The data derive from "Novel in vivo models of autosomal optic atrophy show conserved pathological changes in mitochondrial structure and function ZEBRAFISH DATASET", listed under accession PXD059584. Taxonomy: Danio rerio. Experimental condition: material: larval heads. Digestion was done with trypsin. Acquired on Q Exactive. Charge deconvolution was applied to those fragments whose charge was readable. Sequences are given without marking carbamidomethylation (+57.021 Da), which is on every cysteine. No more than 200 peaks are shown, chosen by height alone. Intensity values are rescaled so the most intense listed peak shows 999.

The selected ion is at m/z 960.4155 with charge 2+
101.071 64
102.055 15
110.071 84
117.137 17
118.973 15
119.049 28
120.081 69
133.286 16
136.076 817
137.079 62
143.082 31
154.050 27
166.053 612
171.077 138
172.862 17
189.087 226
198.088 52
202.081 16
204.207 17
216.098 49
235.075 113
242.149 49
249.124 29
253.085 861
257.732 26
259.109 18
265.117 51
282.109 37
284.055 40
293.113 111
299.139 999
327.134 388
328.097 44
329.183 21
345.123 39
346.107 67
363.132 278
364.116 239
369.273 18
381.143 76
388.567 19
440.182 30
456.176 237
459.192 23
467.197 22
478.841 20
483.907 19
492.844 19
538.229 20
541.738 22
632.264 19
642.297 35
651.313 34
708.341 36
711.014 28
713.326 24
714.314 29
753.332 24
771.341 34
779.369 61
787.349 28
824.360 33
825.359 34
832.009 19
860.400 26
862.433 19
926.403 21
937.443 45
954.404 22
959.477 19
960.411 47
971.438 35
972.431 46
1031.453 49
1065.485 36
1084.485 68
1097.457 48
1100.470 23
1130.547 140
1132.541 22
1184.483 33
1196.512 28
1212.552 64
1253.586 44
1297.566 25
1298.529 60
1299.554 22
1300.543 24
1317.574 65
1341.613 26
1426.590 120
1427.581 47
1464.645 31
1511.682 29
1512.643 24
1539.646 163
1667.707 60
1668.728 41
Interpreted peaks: 166.053 y1, 253.085 y2, 381.143 y3, 1031.453 y9, 1317.574 y12, 1464.645 y13, 327.134 b2, 456.176 b3, 1097.457 b9, 1184.483 b10, 1298.529 b11, 1426.590 b12, 1667.707 b14, 189.087 y2-CH4SO, 235.075 y2-H2O, 363.132 y3-H2O, 364.116 y3-NH3, 1253.586 y12-CH4SO, 1299.554 y12-H2O, 1300.543 y12-NH3, 825.359 b14-H2O^2, 299.139 a2, 960.411 precursor^2, 198.088 int. QS-H2O, 202.081 int. SN, 216.098 int. QS, 242.149 int. QI, 265.117 int. YE-CO, 293.113 int. YE, 329.183 int. IQS, 440.182 int. YEF, 467.197 int. HSNQ, 101.071 Q immonium, 102.055 E immonium, 110.071 H immonium, 120.081 F immonium, 136.076 Y immonium, 137.079 Y immonium iso1
Putative IDs:
  YYEFGTQAHSNQIQSM(ox) | confident, 99%
Chemical formula: C83H118N22O29S
Mass error: +0.5 ppm
Share of listed intensity explained: 74%
Cleavages seen: 11 of 15
From protein: Beta-crystallin A2 (cryba2a, Q6IQU2)
Species: Danio rerio
Measured neutral mass: 1918.816 Da
Termini: one end was not made by the enzyme
Order taken from the database: G5-Q7, A8-H9